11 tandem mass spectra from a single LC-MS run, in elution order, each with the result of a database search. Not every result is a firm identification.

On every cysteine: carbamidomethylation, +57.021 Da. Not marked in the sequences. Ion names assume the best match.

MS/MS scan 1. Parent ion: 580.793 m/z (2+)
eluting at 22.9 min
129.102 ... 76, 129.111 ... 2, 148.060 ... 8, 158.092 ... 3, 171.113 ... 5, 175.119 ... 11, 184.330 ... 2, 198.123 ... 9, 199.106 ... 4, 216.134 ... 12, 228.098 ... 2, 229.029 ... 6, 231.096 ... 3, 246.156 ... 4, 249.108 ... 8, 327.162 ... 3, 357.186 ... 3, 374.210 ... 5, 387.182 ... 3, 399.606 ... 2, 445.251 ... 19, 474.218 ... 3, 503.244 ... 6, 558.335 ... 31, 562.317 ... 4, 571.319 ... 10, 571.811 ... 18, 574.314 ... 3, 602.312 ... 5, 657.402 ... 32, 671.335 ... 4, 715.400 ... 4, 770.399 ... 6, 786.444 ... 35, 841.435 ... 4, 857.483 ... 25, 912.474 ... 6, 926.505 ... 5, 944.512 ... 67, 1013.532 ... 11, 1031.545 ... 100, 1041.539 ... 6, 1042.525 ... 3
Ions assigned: 148.060 y(1) +E, 249.108 y(2) +T, 671.335 b(7), 770.399 b(8) +V, 841.435 b(9) +A, 912.474 b(10) +A, 1013.532 b(11) +T, 231.096 y(2)-H2O, 327.162 b(7)-H2O^2+
Peptide: KPAESSAVAATE
Match probability: 90%
Chemical formula: C48H81N13O20; Calculated mass: 1159.5721 Da; Bonds covered: 5 of 11; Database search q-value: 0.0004; Protein match: NADH dehydrogenase [ubiquinone] 1 alpha subcomplex subunit 7 (NDUFA7, O95182); Stretches of unproven order: K1-A7
Probably co-isolated: KSSAEVIAQAR, charge 2, m/z 580.32; its peaks: 175.119 y(1), 216.134 b(2), 246.156 y(2), 445.251 y(4), 503.244 b(5), 558.335 y(5), 602.312 b(6), 657.402 y(6), 715.400 b(7), 786.444 y(7), 857.483 y(8), 944.512 y(9), 1031.545 y(10)

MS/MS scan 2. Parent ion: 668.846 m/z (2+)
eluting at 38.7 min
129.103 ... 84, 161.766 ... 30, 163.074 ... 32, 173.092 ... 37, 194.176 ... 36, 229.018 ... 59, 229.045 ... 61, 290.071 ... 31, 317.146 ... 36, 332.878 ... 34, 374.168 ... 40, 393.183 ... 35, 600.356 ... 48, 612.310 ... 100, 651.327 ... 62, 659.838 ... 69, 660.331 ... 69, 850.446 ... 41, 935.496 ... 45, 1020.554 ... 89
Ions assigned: 317.146 y(3) +PNS, 374.168 y(4) +G, 600.356 b(5), 850.446 b(7) +YS, 1020.554 b(9) +IG, 659.838 parent-H2O^2+, 660.331 parent-NH3^2+
Peptide: KRLSDYSIGPNS
Match probability: 90%
Chemical formula: C57H93N17O20; Calculated mass: 1335.6783 Da; Bonds covered: 4 of 11; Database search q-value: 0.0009; Protein match: Ubiquitin-like protein 4A (UBL4A, P11441); Stretches of unproven order: K1-D5, Y6-S7, P10-S12

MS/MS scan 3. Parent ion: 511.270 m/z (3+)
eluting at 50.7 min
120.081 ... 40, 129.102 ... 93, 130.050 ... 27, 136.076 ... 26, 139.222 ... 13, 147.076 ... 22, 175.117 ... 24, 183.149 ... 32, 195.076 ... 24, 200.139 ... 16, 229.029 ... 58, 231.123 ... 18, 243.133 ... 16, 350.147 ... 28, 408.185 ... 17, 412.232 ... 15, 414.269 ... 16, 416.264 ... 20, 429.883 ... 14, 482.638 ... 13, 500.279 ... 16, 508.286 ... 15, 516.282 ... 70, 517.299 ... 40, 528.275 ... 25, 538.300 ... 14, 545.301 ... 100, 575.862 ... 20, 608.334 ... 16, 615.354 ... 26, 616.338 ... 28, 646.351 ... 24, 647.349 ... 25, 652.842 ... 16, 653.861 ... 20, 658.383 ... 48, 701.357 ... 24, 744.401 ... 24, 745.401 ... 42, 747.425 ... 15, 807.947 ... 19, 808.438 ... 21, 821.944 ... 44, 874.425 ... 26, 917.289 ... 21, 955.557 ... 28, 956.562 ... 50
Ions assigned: 416.264 y(3) +RQL, 545.301 y(4) +E, 658.383 y(5) +I, 200.139 b(2) +KA, 414.269 b(4) +TI, 616.338 b(6) +SD, 874.425 b(8) +EE, 243.133 y(2)-NH3, 528.275 y(4)-NH3
Peptide: KATISDEEIERQL
Match probability: 99%
Chemical formula: C64H110N18O25; Calculated mass: 1530.7890 Da; Bonds covered: 6 of 12; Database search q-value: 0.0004; Protein match: Charged multivesicular body protein 2b (CHMP2B, Q9UQN3); Stretches of unproven order: K1-A2, T3-I4, S5-D6, R11-L13

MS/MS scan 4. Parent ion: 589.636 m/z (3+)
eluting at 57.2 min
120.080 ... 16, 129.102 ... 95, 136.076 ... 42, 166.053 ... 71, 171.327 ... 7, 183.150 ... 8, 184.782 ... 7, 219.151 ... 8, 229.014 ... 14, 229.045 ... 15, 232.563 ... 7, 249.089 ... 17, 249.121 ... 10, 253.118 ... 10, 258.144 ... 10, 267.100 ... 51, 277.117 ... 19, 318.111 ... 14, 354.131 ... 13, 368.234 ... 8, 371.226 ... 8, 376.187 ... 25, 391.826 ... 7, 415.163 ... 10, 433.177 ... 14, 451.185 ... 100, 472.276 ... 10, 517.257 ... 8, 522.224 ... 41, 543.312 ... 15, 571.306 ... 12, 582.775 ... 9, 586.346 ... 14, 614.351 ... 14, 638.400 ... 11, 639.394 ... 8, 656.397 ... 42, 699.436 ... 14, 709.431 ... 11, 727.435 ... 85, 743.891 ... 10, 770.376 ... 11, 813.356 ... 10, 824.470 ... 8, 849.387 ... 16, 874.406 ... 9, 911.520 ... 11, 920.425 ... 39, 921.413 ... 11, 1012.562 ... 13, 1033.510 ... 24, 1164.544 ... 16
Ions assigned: 253.118 y(2) +YA, 849.387 y(7), 920.425 y(8) +A, 1033.510 y(9) +L, 517.257 y(9)^2+, 1164.544 y(10) +M, 582.775 y(10)^2+, 770.376 y(13)^2+ +FEV, 120.080 F immonium, 136.076 Y immonium
Peptide: KVFEVMLATDRSHYA
Match probability: 90%
Chemical formula: C79H123N21O23S; Calculated mass: 1765.8821 Da; Bonds covered: 6 of 14; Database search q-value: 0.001; Protein match: Protein-L-isoaspartate(D-aspartate) O-methyltransferase (PCMT1, P22061); Stretches of unproven order: K1-V2, F3-V5, T9-H13, Y14-A15
Probably co-isolated: KEITALAPSTM(+15.99), charge 2, m/z 589.31; its peaks: 166.053 y(1), 258.144 b(2), 267.100 y(2), 354.131 y(3), 451.185 y(4), 472.276 b(4), 522.224 y(5), 543.312 b(5), 656.397 b(6), 727.435 b(7), 911.520 b(9), 1012.562 b(10)

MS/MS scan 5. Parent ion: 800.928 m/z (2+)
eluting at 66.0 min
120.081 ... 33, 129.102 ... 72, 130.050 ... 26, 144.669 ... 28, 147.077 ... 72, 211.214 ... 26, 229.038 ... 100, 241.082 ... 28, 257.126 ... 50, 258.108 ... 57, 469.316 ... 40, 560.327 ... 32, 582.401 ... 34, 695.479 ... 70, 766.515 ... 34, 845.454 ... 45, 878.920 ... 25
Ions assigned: 147.077 y(1) +Q, 469.316 b(4), 582.401 b(5) +L, 695.479 b(6) +L, 766.515 b(7) +A, 130.050 y(1)-NH3, 257.126 y(2)-H2O, 258.108 y(2)-NH3
Peptide: KNLLLLANSTEEQQ
Match probability: 90%
Chemical formula: C68H117N19O25; Calculated mass: 1599.8468 Da; Bonds covered: 5 of 13; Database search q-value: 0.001; Protein match: Rho-associated protein kinase 2 (ROCK2, O75116); Stretches of unproven order: K1-L4, N8-Q13

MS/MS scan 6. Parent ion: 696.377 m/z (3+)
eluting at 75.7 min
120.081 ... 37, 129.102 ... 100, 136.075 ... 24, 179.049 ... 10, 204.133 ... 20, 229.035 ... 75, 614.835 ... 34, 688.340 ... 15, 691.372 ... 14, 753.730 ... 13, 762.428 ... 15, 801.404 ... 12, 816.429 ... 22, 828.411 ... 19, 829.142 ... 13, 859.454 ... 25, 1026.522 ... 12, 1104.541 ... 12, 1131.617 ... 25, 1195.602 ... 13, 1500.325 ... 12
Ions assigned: 204.133 y(2) +GK, 1131.617 y(10), 614.835 y(11)^2+ +P, 859.454 b(8), 129.102 y(1)-H2O, 120.081 F immonium, 136.075 Y immonium
Peptide: KVGEPKGYPPEDIFNLVGK
Match probability: 60%

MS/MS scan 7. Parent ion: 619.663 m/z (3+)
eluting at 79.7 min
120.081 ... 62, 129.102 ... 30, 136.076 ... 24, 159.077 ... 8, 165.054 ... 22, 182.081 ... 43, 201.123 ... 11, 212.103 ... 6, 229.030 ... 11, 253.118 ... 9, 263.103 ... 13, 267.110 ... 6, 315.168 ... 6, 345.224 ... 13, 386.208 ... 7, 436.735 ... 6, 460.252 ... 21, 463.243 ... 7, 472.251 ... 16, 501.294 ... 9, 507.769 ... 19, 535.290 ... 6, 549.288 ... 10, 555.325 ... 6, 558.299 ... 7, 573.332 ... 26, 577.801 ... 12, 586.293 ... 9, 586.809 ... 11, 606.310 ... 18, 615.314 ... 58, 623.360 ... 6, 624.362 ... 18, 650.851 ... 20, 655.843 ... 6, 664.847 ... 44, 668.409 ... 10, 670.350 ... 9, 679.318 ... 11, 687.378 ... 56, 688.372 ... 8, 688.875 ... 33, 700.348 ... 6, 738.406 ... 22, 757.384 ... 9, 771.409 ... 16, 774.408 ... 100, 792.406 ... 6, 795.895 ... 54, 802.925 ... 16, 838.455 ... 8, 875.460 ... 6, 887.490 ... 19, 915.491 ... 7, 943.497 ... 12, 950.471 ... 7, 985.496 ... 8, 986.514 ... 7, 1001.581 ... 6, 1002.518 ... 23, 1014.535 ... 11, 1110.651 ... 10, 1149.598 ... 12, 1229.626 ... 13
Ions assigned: 182.081 y(1) +Y, 253.118 y(2) +A, 555.325 b(5), 668.409 b(6) +L, 1110.651 b(10), 624.362 b(11)^2+ +H, 688.875 b(12)^2+ +E, 738.406 b(13)^2+ +V, 802.925 b(14)^2+ +E, 838.455 b(15)^2+ +A, 136.076 Y immonium
Peptide: KLQGQLLSIEHEVEAY
Match probability: 99%
Chemical formula: C83H133N21O27; Calculated mass: 1855.9680 Da; Bonds covered: 8 of 15; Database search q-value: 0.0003; Protein match: Dynamin-3 (DNM3, Q9UQ16); Stretches of unproven order: K1-Q5, L7-E10
Probably co-isolated: KRGTGGVDTAATGGVFDISNLDRLG, charge 4, m/z 620.07; its peaks: 345.224 y(3), 460.252 y(4), 573.332 y(5), 687.378 y(6), 771.409 b(8), 774.408 y(7), 887.490 y(8), 943.497 b(10), 1002.518 y(9), 1014.535 b(11), 1229.626 b(14)

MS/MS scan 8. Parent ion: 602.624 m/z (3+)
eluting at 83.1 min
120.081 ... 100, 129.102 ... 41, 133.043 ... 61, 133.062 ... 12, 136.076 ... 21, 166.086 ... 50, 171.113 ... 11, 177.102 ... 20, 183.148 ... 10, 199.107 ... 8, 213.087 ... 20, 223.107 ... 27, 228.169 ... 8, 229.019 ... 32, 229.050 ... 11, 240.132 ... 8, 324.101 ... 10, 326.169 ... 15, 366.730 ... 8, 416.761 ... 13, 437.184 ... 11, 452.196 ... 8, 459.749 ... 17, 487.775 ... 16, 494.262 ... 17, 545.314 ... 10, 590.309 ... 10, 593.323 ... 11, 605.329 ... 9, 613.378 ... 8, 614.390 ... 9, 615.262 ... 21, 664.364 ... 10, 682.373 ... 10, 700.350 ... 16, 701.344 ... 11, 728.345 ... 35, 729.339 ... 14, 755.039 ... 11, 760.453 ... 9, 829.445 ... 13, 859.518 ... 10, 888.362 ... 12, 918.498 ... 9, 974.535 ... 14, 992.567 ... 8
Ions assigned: 494.262 y(4), 593.323 y(5) +V, 918.498 y(8) +PDI, 459.749 y(8)^2+, 452.196 b(3) +KYC, 615.262 b(4) +Y, 728.345 b(5) +I, 888.362 b(6) +C, 700.350 a(5), 326.169 int PDI, 437.184 int CYI, 682.373 int PDIVKE, 120.081 F immonium, 133.043 C(cam) immonium, 136.076 Y immonium
Peptide: KYCYICPDIVKEFA
Match probability: 90%
Chemical formula: C83H124N18O23S2; Calculated mass: 1804.8528 Da; Bonds covered: 6 of 13; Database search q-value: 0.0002; Stretches of unproven order: K1-C3, P7-I9, K11-A14

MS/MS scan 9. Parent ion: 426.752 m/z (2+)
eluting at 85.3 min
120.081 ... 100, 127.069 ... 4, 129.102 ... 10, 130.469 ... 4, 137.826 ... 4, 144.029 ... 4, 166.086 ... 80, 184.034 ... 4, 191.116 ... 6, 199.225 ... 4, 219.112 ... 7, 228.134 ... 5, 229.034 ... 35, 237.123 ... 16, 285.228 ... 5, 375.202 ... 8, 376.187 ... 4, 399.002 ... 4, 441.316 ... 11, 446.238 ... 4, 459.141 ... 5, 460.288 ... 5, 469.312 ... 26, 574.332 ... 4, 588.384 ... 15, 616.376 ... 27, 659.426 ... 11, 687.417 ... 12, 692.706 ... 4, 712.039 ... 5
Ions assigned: 166.086 y(1) +F, 237.123 y(2) +A, 469.312 b(5), 616.376 b(6) +F, 687.417 b(7) +A, 219.112 y(2)-H2O, 441.316 a(5), 588.384 a(6), 659.426 a(7), 228.134 int IGG, 375.202 int GGIF, 120.081 F immonium
Peptide: KIGGIFAF
Match probability: 90%
Chemical formula: C43H65N9O9; Calculated mass: 851.4905 Da; Bonds covered: 3 of 7; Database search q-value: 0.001; Protein match: Sterol carrier protein 2 (SCP2, P22307); Stretches of unproven order: K1-I5

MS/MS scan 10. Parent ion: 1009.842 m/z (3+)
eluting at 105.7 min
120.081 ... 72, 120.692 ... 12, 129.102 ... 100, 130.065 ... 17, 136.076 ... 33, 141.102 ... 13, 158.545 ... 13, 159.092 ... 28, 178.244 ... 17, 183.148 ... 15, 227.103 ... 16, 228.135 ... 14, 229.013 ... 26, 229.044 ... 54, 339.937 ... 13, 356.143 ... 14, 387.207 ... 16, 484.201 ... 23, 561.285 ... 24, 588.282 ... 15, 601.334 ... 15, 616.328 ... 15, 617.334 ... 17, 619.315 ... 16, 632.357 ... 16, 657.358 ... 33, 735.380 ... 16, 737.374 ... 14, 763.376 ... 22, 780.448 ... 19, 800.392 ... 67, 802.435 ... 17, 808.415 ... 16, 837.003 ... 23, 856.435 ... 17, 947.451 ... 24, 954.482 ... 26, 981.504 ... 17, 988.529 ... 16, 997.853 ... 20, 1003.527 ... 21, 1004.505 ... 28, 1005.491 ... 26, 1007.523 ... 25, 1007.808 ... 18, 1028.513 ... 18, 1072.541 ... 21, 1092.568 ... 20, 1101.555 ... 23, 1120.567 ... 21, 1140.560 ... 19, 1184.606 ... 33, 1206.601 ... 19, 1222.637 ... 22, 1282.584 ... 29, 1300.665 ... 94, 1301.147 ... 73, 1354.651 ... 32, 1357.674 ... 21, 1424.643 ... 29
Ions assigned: 800.392 y(7), 947.451 y(8) +F, 1282.584 y(11) +DYG, 1424.643 y(13) +AA, 954.482 y(18)^2+, 808.415 b(7), 1120.567 b(10) +PNT, 617.334 b(11)^2+ +L, 802.435 b(15)^2+, 1101.555 y(21)-H2O^2+, 737.374 b(14)-NH3^2+, 1003.527 b(19)-H2O^2+, 1092.568 a(10), 356.143 int PEE, 484.201 int PEEQ, 619.315 int PDVGHL, 120.081 F immonium, 136.076 Y immonium
Peptide: KVPEEQPPNTLIGSLAADYGFPDVGHLY
Match probability: 90%
Chemical formula: C139H207N33O43; Calculated mass: 3026.5026 Da; Bonds covered: 7 of 27; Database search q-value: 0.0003; Protein match: Protocadherin-1 (PCDH1, Q08174); Stretches of unproven order: K1-P7, P8-T10, I12-L15, D18-G20, P22-Y28

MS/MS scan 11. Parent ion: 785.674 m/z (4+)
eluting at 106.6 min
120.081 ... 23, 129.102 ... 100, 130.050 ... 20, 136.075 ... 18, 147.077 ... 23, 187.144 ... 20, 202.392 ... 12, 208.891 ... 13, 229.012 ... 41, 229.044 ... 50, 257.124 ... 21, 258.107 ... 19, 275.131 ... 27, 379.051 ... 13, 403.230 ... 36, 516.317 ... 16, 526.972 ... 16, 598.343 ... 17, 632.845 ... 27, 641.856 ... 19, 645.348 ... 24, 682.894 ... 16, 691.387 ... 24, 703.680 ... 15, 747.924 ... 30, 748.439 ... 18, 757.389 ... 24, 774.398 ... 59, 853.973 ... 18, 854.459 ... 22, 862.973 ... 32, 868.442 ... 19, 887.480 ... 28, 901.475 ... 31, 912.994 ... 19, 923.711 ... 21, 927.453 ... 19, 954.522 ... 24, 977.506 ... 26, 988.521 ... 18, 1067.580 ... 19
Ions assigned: 147.077 y(1) +Q, 275.131 y(2) +Q, 403.230 y(3) +K, 516.317 y(4) +L, 645.348 y(5) +E, 774.398 y(6) +E, 887.480 y(7) +I, 988.521 y(8) +T, 954.522 b(9), 598.343 b(11)^2+ +IQ, 641.856 b(12)^2+ +S, 691.387 b(13)^2+ +V, 747.924 b(14)^2+ +L, 862.973 b(16)^2+ +TE, 130.050 y(1)-NH3, 257.124 y(2)-H2O, 258.107 y(2)-NH3, 632.845 b(12)-H2O^2+, 853.973 b(16)-H2O^2+, 854.459 b(16)-NH3^2+, 1067.580 b(20)-H2O^2+
Peptide: KAPAKTEDLIQSVLTEVEAQTIEELKQQ
Match probability: 99%
Chemical formula: C136H231N35O49; Calculated mass: 3138.6660 Da; Bonds covered: 14 of 27; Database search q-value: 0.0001; Protein match: 1-phosphatidylinositol 4,5-bisphosphate phosphodiesterase beta-1 (PLCB1, Q9NQ66); Stretches of unproven order: K1-L9, I10-Q11, T15-E16, V17-Q20

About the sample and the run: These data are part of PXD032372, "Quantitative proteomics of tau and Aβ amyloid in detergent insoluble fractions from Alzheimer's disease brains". Sample organism: Homo sapiens. Conditions of this sample: material: frontal cortex; clinical group: Alzheimer's disease. Cleavage enzyme: Lys-N. The instrument was Orbitrap Eclipse, and the fragmentation method was HCD.